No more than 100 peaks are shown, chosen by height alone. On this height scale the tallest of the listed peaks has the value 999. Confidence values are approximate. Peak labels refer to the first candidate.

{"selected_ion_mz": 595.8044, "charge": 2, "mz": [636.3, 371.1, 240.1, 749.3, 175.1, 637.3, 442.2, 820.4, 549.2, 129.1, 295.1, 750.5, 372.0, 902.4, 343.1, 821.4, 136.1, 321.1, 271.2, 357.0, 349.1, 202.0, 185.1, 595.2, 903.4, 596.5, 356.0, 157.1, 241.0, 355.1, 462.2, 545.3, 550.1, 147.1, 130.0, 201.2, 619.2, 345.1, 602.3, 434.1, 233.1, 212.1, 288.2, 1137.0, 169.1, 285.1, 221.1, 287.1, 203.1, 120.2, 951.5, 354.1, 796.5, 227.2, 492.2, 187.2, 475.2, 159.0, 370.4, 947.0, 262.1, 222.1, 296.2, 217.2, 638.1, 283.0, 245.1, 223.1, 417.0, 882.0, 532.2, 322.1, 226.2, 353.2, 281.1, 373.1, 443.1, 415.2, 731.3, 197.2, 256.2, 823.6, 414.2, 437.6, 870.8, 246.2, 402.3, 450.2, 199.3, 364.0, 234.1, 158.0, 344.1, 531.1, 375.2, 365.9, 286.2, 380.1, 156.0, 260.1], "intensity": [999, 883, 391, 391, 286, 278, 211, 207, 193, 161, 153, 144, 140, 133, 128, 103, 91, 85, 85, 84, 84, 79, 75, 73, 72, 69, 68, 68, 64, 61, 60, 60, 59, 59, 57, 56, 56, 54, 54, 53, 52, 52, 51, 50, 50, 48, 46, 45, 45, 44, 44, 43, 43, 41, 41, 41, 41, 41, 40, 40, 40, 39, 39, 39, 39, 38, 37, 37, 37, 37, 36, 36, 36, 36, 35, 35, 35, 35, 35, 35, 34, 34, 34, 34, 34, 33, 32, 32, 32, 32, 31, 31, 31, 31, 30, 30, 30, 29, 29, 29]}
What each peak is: 175.1 = y1 +R | 288.2 = y2 +I | 492.2 = y4 +GF | 549.2 = y5 +G | 636.3 = y6 +S | 749.3 = y7 +I | 820.4 = y8 +A | 951.5 = y9 +M | 240.1 = b2 +[Dehydrated]-EQ | 371.1 = b3 +M | 442.2 = b4 +A | 903.4 = b9 | 157.1 = y1-H2O | 271.2 = y2-NH3 | 475.2 = y4-NH3 | 619.2 = y6-NH3 | 353.2 = b3-H2O | 354.1 = b3-NH3 | 212.1 = a2 | 343.1 = a3 | 414.2 = a4 | 372.0 = b3 iso1 | 443.1 = b4 iso1 | 550.1 = y5 iso1 | 637.3 = y6 iso1 | 750.5 = y7 iso1 | 821.4 = y8 iso1
Putative IDs:
#1 [Dehydrated]-EQMAISGGFIR, probability 0.99
Error: +2.4 ppm
Share of listed intensity explained: 58%
Backbone bonds with an ion: 8 of 10
Protein match: Synaptosomal-associated protein 25 (Snap25, P60879)
Residues: 125-135
Protein's organism: Mus musculus
Precursor neutral mass: 1189.594 Da
Order taken from the database: E1-Q2, G8-F9

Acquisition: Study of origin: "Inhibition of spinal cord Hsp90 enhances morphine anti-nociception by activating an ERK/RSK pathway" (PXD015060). Sampled organism(s): Mus musculus. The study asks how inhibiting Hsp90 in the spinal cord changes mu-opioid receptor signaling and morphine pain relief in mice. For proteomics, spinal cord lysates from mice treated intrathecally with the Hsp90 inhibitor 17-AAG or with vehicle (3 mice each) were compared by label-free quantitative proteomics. Conditions of this sample: material: spinal cord lysate; extract: SDS-PAGE gel slice, in-gel trypsin digest. Measurements were performed with Orbitrap Fusion Lumos as the instrument. Expect fragment mass errors of up to 0.5 m/z.